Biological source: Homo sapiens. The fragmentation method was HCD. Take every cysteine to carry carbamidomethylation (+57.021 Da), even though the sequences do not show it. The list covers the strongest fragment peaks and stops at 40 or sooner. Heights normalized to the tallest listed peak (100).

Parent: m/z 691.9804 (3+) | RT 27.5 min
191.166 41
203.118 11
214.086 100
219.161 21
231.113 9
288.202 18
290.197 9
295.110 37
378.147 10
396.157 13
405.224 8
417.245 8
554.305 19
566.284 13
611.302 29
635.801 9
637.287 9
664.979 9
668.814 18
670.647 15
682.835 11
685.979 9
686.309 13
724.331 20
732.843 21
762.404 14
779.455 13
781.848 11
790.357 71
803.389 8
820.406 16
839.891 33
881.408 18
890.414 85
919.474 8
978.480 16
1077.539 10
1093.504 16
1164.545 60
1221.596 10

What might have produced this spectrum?
FM[Oxidation]TVDQDGSGTVEHHELR
Posterior probability: 99%

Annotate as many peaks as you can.
288.20: y2
417.25: y3
554.31: y4
820.41: y6
919.47: y7
1077.54: y9
1221.60: y11
611.30: y11 2+
668.81: y12 2+
732.84: y13 2+
790.36: y14 2+
839.89: y15 2+
890.41: y16 2+
295.11: b2
396.16: b3
724.33: y13-NH3 2+
781.85: y14-NH3 2+
881.41: y16-H2O 2+
231.11: b2-CH4SO
378.15: b3-H2O
670.65: precursor-CH4SO 3+
685.98: precursor-H2O 3+
686.31: precursor-NH3 3+

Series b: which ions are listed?
b2 and b3.

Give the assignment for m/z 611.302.
The identity of the m/z 611.302 peak is y11 2+: the last 11 residues (GSGTVEHHELR), charge 2+.

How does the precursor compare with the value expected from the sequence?
Referenced to the computed m/z of 691.9813, the error is -1.3 ppm.

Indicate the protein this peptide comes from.
Grancalcin (GCA, P28676), residues 128 to 145.